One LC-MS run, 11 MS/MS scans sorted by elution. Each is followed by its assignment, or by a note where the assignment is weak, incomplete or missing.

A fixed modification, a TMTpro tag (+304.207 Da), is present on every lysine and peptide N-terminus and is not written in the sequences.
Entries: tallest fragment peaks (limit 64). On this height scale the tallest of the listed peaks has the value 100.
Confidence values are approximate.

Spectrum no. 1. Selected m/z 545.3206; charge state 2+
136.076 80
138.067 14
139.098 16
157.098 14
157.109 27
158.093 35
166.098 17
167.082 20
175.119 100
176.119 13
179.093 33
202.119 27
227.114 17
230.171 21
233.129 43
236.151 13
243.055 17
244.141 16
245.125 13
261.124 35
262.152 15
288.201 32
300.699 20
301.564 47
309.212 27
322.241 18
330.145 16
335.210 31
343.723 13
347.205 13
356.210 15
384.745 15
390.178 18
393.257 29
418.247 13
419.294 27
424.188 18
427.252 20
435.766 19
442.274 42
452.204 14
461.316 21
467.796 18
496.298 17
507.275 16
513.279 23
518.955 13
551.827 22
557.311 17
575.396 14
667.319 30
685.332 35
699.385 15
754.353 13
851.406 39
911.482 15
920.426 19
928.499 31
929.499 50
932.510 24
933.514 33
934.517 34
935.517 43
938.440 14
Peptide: HLSSVSR, less likely, 35% or something unlisted, more likely than not, 65%
Ions assigned:
136.076 80 ?
138.067 14 ?
139.098 16 ?
157.098 14 ?
157.109 27 y1-H2O
158.093 35 y1-NH3
166.098 17 ?
167.082 20 ?
175.119 100 y1
176.119 13 ?
179.093 33 ?
202.119 27 ?
227.114 17 ?
230.171 21 ?
233.129 43 ?
236.151 13 ?
243.055 17 ?
244.141 16 y2-H2O
245.125 13 y2-NH3
261.124 35 ?
262.152 15 y2
288.201 32 ?
300.699 20 ?
301.564 47 ?
309.212 27 ?
322.241 18 ?
330.145 16 ?
335.210 31 ?
343.723 13 ?
347.205 13 ?
356.210 15 b4-H2O++
384.745 15 ?
390.178 18 ?
393.257 29 ?
418.247 13 ?
419.294 27 ?
424.188 18 ?
427.252 20 ?
435.766 19 ?
442.274 42 b1
452.204 14 ?
461.316 21 ?
467.796 18 ?
496.298 17 ?
507.275 16 ?
513.279 23 ?
518.955 13 ?
551.827 22 ?
557.311 17 ?
575.396 14 ?
667.319 30 ?
685.332 35 ?
699.385 15 ?
754.353 13 ?
851.406 39 ?
911.482 15 ?
920.426 19 ?
928.499 31 ?
929.499 50 ?
932.510 24 ?
933.514 33 ?
934.517 34 ?
935.517 43 ?
938.440 14 ?

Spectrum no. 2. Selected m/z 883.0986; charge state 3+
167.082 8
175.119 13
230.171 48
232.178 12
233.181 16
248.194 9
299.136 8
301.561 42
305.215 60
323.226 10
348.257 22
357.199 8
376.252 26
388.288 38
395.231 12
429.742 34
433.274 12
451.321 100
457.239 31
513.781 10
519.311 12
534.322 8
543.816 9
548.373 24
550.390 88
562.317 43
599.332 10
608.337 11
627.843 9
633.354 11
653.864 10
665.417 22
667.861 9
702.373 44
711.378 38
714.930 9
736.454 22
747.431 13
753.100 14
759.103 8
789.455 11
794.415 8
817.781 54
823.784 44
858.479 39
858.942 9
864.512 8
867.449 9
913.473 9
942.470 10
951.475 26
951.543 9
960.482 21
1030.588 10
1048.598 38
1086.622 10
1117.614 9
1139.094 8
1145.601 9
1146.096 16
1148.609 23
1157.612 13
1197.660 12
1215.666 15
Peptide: AGEARS[Phospho]PLEHS[Phospho]PSQADVK, almost certain, 98%
Matched intensity: 46%; Cleavages seen: 12 of 17; Organism: Mus musculus
Ions assigned:
167.082 8 ?
175.119 13 ?
230.171 48 ?
232.178 12 ?
233.181 16 ?
248.194 9 ?
299.136 8 ?
301.561 42 ?
305.215 60 cleaved tag
323.226 10 ?
348.257 22 a1
357.199 8 ?
376.252 26 b1
388.288 38 ?
395.231 12 b5++
429.742 34 b6-H3PO4++
433.274 12 b2
451.321 100 y1
457.239 31 ?
513.781 10 ?
519.311 12 ?
534.322 8 a3
543.816 9 ?
548.373 24 ?
550.390 88 y2
562.317 43 b3
599.332 10 b9-H3PO4++
608.337 11 ?
627.843 9 y9-H3PO4++
633.354 11 b4
653.864 10 ?
665.417 22 y3
667.861 9 b10-H3PO4++
702.373 44 ?
711.378 38 ?
714.930 9 ?
736.454 22 y4
747.431 13 ?
753.100 14 ?
759.103 8 ?
789.455 11 b5
794.415 8 ?
817.781 54 ?
823.784 44 ?
858.479 39 b6-H3PO4
858.942 9 ?
864.512 8 y5
867.449 9 ?
913.473 9 ?
942.470 10 ?
951.475 26 ?
951.543 9 y6
960.482 21 ?
1030.588 10 y7-H2O
1048.598 38 y7
1086.622 10 ?
1117.614 9 y8-H3PO4
1139.094 8 ?
1145.601 9 ?
1146.096 16 ?
1148.609 23 ?
1157.612 13 ?
1197.660 12 b9-H3PO4
1215.666 15 ?

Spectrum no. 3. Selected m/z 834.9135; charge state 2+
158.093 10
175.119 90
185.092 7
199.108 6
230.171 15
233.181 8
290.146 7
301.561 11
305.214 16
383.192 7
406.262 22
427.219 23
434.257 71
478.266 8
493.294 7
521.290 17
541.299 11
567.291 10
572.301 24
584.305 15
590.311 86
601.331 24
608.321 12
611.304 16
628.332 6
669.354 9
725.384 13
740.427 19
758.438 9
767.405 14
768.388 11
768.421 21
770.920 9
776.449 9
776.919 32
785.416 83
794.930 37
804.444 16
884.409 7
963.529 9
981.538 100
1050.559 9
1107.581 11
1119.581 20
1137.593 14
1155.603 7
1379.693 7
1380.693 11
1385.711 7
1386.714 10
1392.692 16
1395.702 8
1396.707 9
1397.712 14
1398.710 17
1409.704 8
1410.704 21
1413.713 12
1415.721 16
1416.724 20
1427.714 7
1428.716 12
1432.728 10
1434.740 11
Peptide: ESS[Phospho]PVPSPTLDR, almost certain, 99%
Matched intensity: 56%; Cleavages seen: 7 of 11; Organism: Mus musculus
Ions assigned:
158.093 10 y1-NH3
175.119 90 y1
185.092 7 int. PS
199.108 6 int. PT
230.171 15 ?
233.181 8 ?
290.146 7 y2
301.561 11 ?
305.214 16 cleaved tag
383.192 7 int. PSPT
406.262 22 a1
427.219 23 int. PTLD
434.257 71 b1
478.266 8 int. PVPSP
493.294 7 a2
521.290 17 b2
541.299 11 ?
567.291 10 ?
572.301 24 ?
584.305 15 y5-NH3
590.311 86 b3-H3PO4
601.331 24 y5
608.321 12 ?
611.304 16 int. PSPTLD
628.332 6 ?
669.354 9 ?
725.384 13 ?
740.427 19 ?
758.438 9 ?
767.405 14 y7-H2O
768.388 11 y7-NH3
768.421 21 ?
770.920 9 ?
776.449 9 ?
776.919 32 ?
785.416 83 y7
794.930 37 ?
804.444 16 ?
884.409 7 b5
963.529 9 y9-H2O
981.538 100 y9
1050.559 9 y10-H3PO4
1107.581 11 ?
1119.581 20 ?
1137.593 14 y11-H3PO4
1155.603 7 ?
1379.693 7 ?
1380.693 11 ?
1385.711 7 ?
1386.714 10 ?
1392.692 16 ?
1395.702 8 ?
1396.707 9 ?
1397.712 14 ?
1398.710 17 ?
1409.704 8 ?
1410.704 21 ?
1413.713 12 ?
1415.721 16 ?
1416.724 20 ?
1427.714 7 ?
1428.716 12 ?
1432.728 10 ?
1434.740 11 ?

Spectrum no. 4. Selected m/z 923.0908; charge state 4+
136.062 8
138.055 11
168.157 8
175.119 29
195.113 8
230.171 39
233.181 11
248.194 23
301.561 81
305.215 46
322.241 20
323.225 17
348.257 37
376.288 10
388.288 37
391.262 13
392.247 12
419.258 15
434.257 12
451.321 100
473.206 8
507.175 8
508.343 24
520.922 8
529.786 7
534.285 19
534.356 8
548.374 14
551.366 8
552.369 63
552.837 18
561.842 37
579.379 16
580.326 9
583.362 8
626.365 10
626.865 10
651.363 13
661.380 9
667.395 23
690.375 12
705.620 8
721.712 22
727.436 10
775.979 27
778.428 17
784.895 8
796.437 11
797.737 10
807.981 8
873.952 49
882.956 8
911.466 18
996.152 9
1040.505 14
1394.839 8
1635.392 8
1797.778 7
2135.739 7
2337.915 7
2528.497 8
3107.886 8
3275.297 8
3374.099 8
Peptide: none found

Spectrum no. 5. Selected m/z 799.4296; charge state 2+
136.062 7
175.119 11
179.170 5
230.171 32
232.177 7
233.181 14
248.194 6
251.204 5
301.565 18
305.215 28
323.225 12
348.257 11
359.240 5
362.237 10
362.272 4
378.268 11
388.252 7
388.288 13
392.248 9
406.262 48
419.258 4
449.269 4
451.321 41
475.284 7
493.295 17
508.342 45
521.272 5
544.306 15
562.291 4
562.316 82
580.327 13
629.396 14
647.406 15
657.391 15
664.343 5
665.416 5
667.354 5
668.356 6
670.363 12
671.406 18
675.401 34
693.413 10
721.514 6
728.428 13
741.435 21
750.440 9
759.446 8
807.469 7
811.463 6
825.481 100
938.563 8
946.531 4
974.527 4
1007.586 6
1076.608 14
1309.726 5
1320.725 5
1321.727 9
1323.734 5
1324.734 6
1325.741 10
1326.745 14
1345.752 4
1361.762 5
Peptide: TSS[Phospho]LPGYGK, almost certain, 99%
Matched intensity: 51%; Cleavages seen: 8 of 8; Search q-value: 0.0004; Organism: Mus musculus
Ions assigned:
136.062 7 ?
175.119 11 ?
179.170 5 ?
230.171 32 ?
232.177 7 ?
233.181 14 ?
248.194 6 ?
251.204 5 ?
301.565 18 ?
305.215 28 cleaved tag
323.225 12 ?
348.257 11 ?
359.240 5 ?
362.237 10 ?
362.272 4 ?
378.268 11 a1
388.252 7 ?
388.288 13 ?
392.248 9 ?
406.262 48 b1
419.258 4 ?
449.269 4 ?
451.321 41 y1
475.284 7 b2-H2O
493.295 17 b2
508.342 45 y2
521.272 5 ?
544.306 15 ?
562.291 4 ?
562.316 82 b3-H3PO4
580.327 13 ?
629.396 14 ?
647.406 15 ?
657.391 15 ?
664.343 5 ?
665.416 5 ?
667.354 5 ?
668.356 6 ?
670.363 12 ?
671.406 18 y3
675.401 34 b4-H3PO4
693.413 10 ?
721.514 6 ?
728.428 13 y4
741.435 21 ?
750.440 9 p-H3PO4++
759.446 8 ?
807.469 7 ?
811.463 6 ?
825.481 100 y5
938.563 8 y6
946.531 4 ?
974.527 4 ?
1007.586 6 y7-H3PO4
1076.608 14 ?
1309.726 5 ?
1320.725 5 ?
1321.727 9 ?
1323.734 5 ?
1324.734 6 ?
1325.741 10 ?
1326.745 14 ?
1345.752 4 ?
1361.762 5 ?

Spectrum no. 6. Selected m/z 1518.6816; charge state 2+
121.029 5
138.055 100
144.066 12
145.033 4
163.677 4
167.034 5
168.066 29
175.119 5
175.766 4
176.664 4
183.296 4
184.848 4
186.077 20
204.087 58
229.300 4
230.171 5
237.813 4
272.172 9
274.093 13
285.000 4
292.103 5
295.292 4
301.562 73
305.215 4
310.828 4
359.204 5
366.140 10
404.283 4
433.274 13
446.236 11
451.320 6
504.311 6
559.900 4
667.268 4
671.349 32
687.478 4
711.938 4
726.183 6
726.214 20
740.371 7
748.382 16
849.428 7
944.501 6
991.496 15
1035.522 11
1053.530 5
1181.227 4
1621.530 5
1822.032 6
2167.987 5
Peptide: QAEDTISNASSQLSS[Phospho]PPTS[Phospho]PQSSPR, less likely, 25% or QAEDTIS[Phospho]NASSQLSSPPTS[Phospho]PQSSPR, less likely, 15% or QAEDTISNAS[Phospho]SQLSSPPTS[Phospho]PQSSPR, less likely, 10% or QAEDTISNASS[Phospho]QLSSPPTS[Phospho]PQSSPR, less likely, 10% or something unlisted, about even, 40%
Ions assigned, assuming the first:
121.029 5 ?
138.055 100 ?
144.066 12 ?
145.033 4 ?
163.677 4 ?
167.034 5 ?
168.066 29 ?
175.119 5 y1
175.766 4 ?
176.664 4 ?
183.296 4 ?
184.848 4 ?
186.077 20 ?
204.087 58 ?
229.300 4 ?
230.171 5 ?
237.813 4 ?
272.172 9 y2
274.093 13 ?
285.000 4 ?
292.103 5 ?
295.292 4 ?
301.562 73 ?
305.215 4 cleaved tag
310.828 4 ?
359.204 5 y3
366.140 10 ?
404.283 4 ?
433.274 13 b1
446.236 11 y4
451.320 6 ?
504.311 6 b2
559.900 4 ?
667.268 4 ?
671.349 32 y6
687.478 4 ?
711.938 4 ?
726.183 6 ?
726.214 20 ?
740.371 7 y7-H3PO4
748.382 16 b4
849.428 7 b5
944.501 6 b6-H2O
991.496 15 ?
1035.522 11 y10-H3PO4
1053.530 5 ?
1181.227 4 ?
1621.530 5 ?
1822.032 6 ?
2167.987 5 ?

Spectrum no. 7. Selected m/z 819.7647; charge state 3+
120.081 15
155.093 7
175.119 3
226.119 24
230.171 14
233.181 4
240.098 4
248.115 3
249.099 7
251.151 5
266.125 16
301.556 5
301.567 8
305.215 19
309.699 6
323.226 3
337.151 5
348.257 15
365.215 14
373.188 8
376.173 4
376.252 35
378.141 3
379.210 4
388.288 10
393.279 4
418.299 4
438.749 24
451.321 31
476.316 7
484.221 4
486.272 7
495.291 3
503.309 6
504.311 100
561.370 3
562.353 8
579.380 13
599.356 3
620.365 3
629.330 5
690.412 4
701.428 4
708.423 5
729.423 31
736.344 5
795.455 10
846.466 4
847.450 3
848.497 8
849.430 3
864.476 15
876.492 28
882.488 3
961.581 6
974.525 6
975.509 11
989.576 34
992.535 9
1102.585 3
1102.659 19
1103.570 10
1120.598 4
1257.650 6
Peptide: AQPQFLIHQQS[Phospho]SEQK, highly likely, 95% or AQPQFLIHQQSS[Phospho]EQK, less likely, 5%
Matched intensity: 72%; Cleavages seen: 11 of 14; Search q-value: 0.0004; Organism: Mus musculus
Ions assigned, assuming the first:
120.081 15 immonium F
155.093 7 ?
175.119 3 ?
226.119 24 int. QP
230.171 14 ?
233.181 4 ?
240.098 4 ?
248.115 3 ?
249.099 7 ?
251.151 5 int. IH
266.125 16 int. HQ
301.556 5 ?
301.567 8 ?
305.215 19 cleaved tag
309.699 6 ?
323.226 3 ?
337.151 5 ?
348.257 15 a1
365.215 14 ?
373.188 8 int. PQF
376.173 4 ?
376.252 35 b1
378.141 3 ?
379.210 4 int. IHQ
388.288 10 ?
393.279 4 ?
418.299 4 ?
438.749 24 ?
451.321 31 y1
476.316 7 a2
484.221 4 ?
486.272 7 int. PQFL
495.291 3 ?
503.309 6 ?
504.311 100 b2
561.370 3 y2-H2O
562.353 8 y2-NH3
579.380 13 y2
599.356 3 int. PQFLI
620.365 3 b8++
629.330 5 y8-H3PO4++
690.412 4 y3-H2O
701.428 4 a4
708.423 5 y3
729.423 31 b4
736.344 5 ?
795.455 10 y4
846.466 4 ?
847.450 3 ?
848.497 8 a5
849.430 3 ?
864.476 15 y5-H3PO4
876.492 28 b5
882.488 3 ?
961.581 6 a6
974.525 6 ?
975.509 11 ?
989.576 34 b6
992.535 9 y6-H3PO4
1102.585 3 ?
1102.659 19 b7
1103.570 10 ?
1120.598 4 y7-H3PO4
1257.650 6 y8-H3PO4

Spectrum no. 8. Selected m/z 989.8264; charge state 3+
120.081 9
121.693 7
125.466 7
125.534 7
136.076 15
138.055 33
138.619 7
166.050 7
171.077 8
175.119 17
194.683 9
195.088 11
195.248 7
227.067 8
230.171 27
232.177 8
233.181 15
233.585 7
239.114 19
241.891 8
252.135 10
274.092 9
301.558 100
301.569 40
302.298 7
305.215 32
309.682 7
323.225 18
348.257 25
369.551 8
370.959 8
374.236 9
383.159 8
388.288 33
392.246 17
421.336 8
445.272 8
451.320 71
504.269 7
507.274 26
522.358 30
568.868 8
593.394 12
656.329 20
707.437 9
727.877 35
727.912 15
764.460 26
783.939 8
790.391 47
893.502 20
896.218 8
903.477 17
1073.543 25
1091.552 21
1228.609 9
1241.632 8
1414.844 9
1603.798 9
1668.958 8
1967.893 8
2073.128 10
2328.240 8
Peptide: SDVS[Phospho]DISTHTVTYGNIEGNAAK, highly likely, 95%
Matched intensity: 33%; Cleavages seen: 8 of 21; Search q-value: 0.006; Organism: Mus musculus
Ions assigned:
120.081 9 ?
121.693 7 ?
125.466 7 ?
125.534 7 ?
136.076 15 immonium Y
138.055 33 ?
138.619 7 ?
166.050 7 ?
171.077 8 ?
175.119 17 ?
194.683 9 ?
195.088 11 ?
195.248 7 ?
227.067 8 ?
230.171 27 ?
232.177 8 ?
233.181 15 ?
233.585 7 ?
239.114 19 ?
241.891 8 ?
252.135 10 ?
274.092 9 ?
301.558 100 ?
301.569 40 ?
302.298 7 ?
305.215 32 cleaved tag
309.682 7 ?
323.225 18 ?
348.257 25 ?
369.551 8 ?
370.959 8 ?
374.236 9 ?
383.159 8 ?
388.288 33 ?
392.246 17 b1
421.336 8 ?
445.272 8 ?
451.320 71 y1
504.269 7 ?
507.274 26 b2
522.358 30 y2
568.868 8 ?
593.394 12 y3
656.329 20 ?
707.437 9 y4
727.877 35 ?
727.912 15 ?
764.460 26 y5
783.939 8 ?
790.391 47 b5-H3PO4
893.502 20 y6
896.218 8 ?
903.477 17 b6-H3PO4
1073.543 25 ?
1091.552 21 b8-H3PO4
1228.609 9 b9-H3PO4
1241.632 8 ?
1414.844 9 ?
1603.798 9 ?
1668.958 8 ?
1967.893 8 ?
2073.128 10 ?
2328.240 8 ?

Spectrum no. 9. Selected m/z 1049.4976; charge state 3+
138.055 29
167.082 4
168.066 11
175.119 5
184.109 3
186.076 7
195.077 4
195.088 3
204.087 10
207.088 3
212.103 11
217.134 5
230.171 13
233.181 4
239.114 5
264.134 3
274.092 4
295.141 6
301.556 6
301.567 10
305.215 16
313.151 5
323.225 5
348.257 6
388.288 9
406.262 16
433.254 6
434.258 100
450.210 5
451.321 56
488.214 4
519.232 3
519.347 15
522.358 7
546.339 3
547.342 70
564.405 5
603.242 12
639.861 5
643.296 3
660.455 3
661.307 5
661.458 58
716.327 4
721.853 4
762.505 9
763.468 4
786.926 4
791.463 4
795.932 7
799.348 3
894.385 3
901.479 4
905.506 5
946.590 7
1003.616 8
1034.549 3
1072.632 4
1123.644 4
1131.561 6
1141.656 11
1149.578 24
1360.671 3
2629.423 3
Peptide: EIPFNEDPNPNTHS[Phospho]S[Phospho]GPSTPLK, about even, 50% or EIPFNEDPNPNT[Phospho]HSS[Phospho]GPSTPLK, less likely, 35% or EIPFNEDPNPNT[Phospho]HS[Phospho]SGPSTPLK, less likely, 15%
Organism: Mus musculus
Ions assigned, assuming the first:
138.055 29 ?
167.082 4 ?
168.066 11 ?
175.119 5 ?
184.109 3 int. PN-CO
186.076 7 ?
195.077 4 ?
195.088 3 ?
204.087 10 ?
207.088 3 ?
212.103 11 int. PN
217.134 5 ?
230.171 13 ?
233.181 4 ?
239.114 5 int. TH
264.134 3 ?
274.092 4 ?
295.141 6 int. PNT-H2O
301.556 6 ?
301.567 10 ?
305.215 16 cleaved tag
313.151 5 int. PNT
323.225 5 ?
348.257 6 ?
388.288 9 ?
406.262 16 a1
433.254 6 ?
434.258 100 b1
450.210 5 int. PNTH
451.321 56 y1
488.214 4 int. PFNE
519.232 3 ?
519.347 15 a2
522.358 7 ?
546.339 3 ?
547.342 70 b2
564.405 5 y2
603.242 12 int. PFNED
639.861 5 ?
643.296 3 ?
660.455 3 ?
661.307 5 int. PNPNTH
661.458 58 y3
716.327 4 ?
721.853 4 ?
762.505 9 y4
763.468 4 a4
786.926 4 ?
791.463 4 b4
795.932 7 ?
799.348 3 ?
894.385 3 ?
901.479 4 ?
905.506 5 b5
946.590 7 y6
1003.616 8 y7
1034.549 3 b6
1072.632 4 y8-H3PO4
1123.644 4 ?
1131.561 6 b7-H2O
1141.656 11 ?
1149.578 24 b7
1360.671 3 b9
2629.423 3 ?

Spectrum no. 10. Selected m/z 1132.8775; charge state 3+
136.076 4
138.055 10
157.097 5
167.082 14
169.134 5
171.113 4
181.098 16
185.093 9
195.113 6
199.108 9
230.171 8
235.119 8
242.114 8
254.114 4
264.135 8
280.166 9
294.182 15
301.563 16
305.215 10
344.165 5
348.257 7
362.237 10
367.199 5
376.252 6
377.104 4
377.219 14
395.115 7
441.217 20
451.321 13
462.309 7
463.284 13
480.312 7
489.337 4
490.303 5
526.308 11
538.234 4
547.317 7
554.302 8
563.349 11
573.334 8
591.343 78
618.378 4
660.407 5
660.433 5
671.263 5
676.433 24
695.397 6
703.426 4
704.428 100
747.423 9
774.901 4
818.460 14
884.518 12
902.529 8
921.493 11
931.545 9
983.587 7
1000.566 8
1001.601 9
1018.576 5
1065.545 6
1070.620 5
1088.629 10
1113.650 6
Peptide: ALEEALSIQAS[Phospho]PSS[Phospho]PPAAFGSPEGVGGHLR, about even, 50% or ALEEALSIQAS[Phospho]PS[Phospho]SPPAAFGSPEGVGGHLR, less likely, 15% or ALEEALSIQASPS[Phospho]S[Phospho]PPAAFGSPEGVGGHLR, less likely, 10% or ALEEALS[Phospho]IQAS[Phospho]PSSPPAAFGSPEGVGGHLR, less likely, 5% or something unlisted, less likely, 20%
Organism: Mus musculus
Ions assigned, assuming the first:
136.076 4 ?
138.055 10 ?
157.097 5 ?
167.082 14 ?
169.134 5 ?
171.113 4 ?
181.098 16 ?
185.093 9 ?
195.113 6 ?
199.108 9 ?
230.171 8 ?
235.119 8 ?
242.114 8 ?
254.114 4 ?
264.135 8 ?
280.166 9 ?
294.182 15 ?
301.563 16 ?
305.215 10 cleaved tag
344.165 5 ?
348.257 7 a1
362.237 10 ?
367.199 5 ?
376.252 6 b1
377.104 4 ?
377.219 14 ?
395.115 7 ?
441.217 20 ?
451.321 13 ?
462.309 7 ?
463.284 13 ?
480.312 7 ?
489.337 4 b2
490.303 5 ?
526.308 11 ?
538.234 4 ?
547.317 7 ?
554.302 8 ?
563.349 11 ?
573.334 8 ?
591.343 78 ?
618.378 4 b3
660.407 5 ?
660.433 5 ?
671.263 5 ?
676.433 24 ?
695.397 6 y7
703.426 4 ?
704.428 100 ?
747.423 9 b4
774.901 4 y16++
818.460 14 b5
884.518 12 ?
902.529 8 ?
921.493 11 y9
931.545 9 b6
983.587 7 ?
1000.566 8 b7-H2O
1001.601 9 ?
1018.576 5 b7
1065.545 6 y11
1070.620 5 ?
1088.629 10 ?
1113.650 6 b8-H2O

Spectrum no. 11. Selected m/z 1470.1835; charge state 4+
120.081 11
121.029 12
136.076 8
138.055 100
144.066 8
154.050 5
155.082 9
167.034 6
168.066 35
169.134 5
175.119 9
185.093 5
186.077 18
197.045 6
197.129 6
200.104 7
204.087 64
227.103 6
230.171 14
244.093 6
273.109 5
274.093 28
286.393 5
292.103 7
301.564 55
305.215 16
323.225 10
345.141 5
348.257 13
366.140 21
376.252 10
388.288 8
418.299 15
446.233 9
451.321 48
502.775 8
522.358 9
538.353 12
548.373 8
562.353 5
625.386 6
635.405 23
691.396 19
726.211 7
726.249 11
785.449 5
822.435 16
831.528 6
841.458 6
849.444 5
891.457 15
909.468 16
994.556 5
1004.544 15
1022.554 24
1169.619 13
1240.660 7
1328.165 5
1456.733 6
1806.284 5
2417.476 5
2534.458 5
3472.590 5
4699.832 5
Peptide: unknown

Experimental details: Species sampled: Mus musculus. Recorded for this sample: material: brain. The protease here was trypsin. Acquired on Q Exactive HF with HCD.